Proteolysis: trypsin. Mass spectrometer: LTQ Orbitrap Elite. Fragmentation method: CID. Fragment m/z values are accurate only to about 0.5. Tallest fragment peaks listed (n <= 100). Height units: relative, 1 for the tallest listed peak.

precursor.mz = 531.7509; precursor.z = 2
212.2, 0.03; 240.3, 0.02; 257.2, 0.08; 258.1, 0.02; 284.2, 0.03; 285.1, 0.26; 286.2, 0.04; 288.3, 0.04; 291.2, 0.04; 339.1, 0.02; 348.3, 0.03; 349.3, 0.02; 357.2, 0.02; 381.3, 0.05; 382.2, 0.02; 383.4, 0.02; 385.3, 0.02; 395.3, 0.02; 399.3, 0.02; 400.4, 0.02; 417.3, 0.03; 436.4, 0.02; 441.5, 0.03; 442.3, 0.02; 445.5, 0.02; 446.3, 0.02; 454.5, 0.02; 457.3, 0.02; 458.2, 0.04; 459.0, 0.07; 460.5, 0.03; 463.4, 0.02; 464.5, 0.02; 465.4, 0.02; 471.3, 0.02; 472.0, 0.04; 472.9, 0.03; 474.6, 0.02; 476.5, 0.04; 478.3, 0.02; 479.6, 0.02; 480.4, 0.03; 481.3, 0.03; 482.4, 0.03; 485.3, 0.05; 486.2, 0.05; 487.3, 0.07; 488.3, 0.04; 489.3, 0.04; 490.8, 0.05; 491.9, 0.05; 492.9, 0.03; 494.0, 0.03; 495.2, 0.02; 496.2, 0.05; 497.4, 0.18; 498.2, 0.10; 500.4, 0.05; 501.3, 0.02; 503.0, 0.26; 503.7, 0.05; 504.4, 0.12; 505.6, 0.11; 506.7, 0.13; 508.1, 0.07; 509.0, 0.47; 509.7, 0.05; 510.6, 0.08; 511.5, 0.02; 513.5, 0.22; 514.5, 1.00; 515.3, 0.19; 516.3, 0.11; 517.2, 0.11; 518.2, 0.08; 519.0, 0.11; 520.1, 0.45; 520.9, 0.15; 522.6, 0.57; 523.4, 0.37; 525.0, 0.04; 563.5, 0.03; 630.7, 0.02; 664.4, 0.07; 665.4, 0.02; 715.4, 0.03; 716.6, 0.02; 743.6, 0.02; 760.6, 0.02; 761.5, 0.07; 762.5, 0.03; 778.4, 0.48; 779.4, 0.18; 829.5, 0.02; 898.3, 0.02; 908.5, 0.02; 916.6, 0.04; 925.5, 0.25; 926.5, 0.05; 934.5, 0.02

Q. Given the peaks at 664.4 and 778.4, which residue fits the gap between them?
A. The gap equals 114.0 and corresponds to asparagine (N), which has a residue mass of 114.0.

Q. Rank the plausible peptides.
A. HFNTSQNSK
Confidence: very strong, 99%

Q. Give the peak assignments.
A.
  257.2 a2
  285.1 b2
  348.3 y3
  381.3 b3-H2O
  500.4 b4
  501.3 b4 iso1
  522.6 parent-H2O++
  563.5 y5
  664.4 y6
  665.4 y6 iso1
  715.4 b6
  716.6 b6 iso1
  778.4 y7
  779.4 y7 iso1
  829.5 b7
  908.5 y8-NH3
  925.5 y8
  926.5 y8 iso1